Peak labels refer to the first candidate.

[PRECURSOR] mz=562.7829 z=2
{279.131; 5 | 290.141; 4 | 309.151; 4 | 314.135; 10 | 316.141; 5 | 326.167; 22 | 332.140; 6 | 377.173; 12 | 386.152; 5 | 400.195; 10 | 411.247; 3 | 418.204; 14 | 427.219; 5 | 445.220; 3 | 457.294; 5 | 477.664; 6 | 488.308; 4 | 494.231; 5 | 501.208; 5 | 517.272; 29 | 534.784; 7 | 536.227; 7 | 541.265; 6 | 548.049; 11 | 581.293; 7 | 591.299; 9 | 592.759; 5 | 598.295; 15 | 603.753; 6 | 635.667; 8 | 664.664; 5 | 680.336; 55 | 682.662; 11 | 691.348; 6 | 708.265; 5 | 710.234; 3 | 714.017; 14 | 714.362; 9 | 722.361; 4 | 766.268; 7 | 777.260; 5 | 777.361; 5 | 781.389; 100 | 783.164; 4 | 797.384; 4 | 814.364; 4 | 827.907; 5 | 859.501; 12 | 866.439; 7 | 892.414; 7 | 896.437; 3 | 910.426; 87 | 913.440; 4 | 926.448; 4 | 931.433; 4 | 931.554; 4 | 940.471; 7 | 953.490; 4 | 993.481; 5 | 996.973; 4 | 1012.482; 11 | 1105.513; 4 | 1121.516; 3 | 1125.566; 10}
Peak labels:
y3 418.204
y4 517.272
y5 680.336
y6 781.389
y7 910.426
y3-H2O 400.195
y7-H2O 892.414
b3-H2O 326.167
b4-H2O 427.219
Interpretation: LTETYVQDR - near certain
Molecular formula: C48H77N13O18
Calculated mass: 1123.5510 Da
Matched intensity: 49%
Bond coverage: 5 of 8
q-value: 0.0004
Protein: Filamin-A (FLNA, P21333)
Taxon: Homo sapiens
Residues whose order the peaks leave open: L1-T2, Q7-R9

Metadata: Organism of origin: Homo sapiens. Protease used: trypsin. MS instrument: timsTOF Pro. Charge deconvolution was applied to those fragments whose charge was readable.